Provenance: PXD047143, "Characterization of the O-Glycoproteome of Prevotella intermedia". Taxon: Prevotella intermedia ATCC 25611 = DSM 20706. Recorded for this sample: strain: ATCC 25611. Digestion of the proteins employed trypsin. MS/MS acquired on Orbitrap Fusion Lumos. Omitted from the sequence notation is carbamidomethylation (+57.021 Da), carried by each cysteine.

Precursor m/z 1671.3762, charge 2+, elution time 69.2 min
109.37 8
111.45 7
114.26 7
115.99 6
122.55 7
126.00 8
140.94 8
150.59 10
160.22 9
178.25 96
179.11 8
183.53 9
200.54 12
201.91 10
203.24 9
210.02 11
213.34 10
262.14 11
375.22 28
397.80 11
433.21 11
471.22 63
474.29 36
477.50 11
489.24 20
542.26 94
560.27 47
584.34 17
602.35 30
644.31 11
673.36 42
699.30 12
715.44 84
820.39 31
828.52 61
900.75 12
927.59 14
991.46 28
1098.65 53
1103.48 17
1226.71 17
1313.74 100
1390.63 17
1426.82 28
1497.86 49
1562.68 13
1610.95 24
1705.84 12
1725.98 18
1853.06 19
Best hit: [-17.0265]-QYITAIM[+15.9949]NGEVNGVQNLALSQGNVILQVLDK
Est. probability: 99%
Modified residues: cyclisation to pyroglutamate on the N-terminus and oxidation on M7
Elemental formula: C146H241N39O48S
Monoisotopic mass: 3340.7337 Da
Assignments:
y12	1313.74
b5-H2O	542.26
y6	715.44
b4-H2O	471.22
y7	828.52
y10	1098.65
y14	1497.86
b5	560.27
b6	673.36
y4	474.29
b7	820.39
y5	602.35
y13	1426.82
y3	375.22
b9	991.46
y15	1610.95
b4	489.24
y17	1853.06
b13	1390.63
b10-NH3	1103.48
y5-H2O	584.34
y11	1226.71
y8	927.59
y2	262.14
int TAIM[+15.9949]	433.21